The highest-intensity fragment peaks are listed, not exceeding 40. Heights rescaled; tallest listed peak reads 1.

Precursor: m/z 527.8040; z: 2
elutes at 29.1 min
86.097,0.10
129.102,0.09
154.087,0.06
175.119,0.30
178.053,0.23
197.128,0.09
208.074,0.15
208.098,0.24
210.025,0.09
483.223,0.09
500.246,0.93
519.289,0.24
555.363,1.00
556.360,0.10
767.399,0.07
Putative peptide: RVEDPAVLR (fairly confident)
PTMs: none; Intensity explained: 72%; Bonds covered: 3 of 8; Source protein: Pyruvate carboxylase (RAM_08940, A0A9R0NT92); Protein positions: 170-178; Taxon: Amycolatopsis mediterranei; Residues whose order the peaks leave open: R1-D4, P5-V7
Fragment ions: 175.119 is y_1+, 555.363 is y_5+, 500.246 is b_4+, 767.399 is b_7+, 483.223 is b_4-NH3+, 519.289 is precursor-NH3++, 86.097 is L/I immonium

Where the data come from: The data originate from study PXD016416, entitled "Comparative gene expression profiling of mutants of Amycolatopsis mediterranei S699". The sample analysed here came from Amycolatopsis mediterranei S699. Experimental condition: material: cells. The protease here was trypsin. Analysis was carried out on Q Exactive.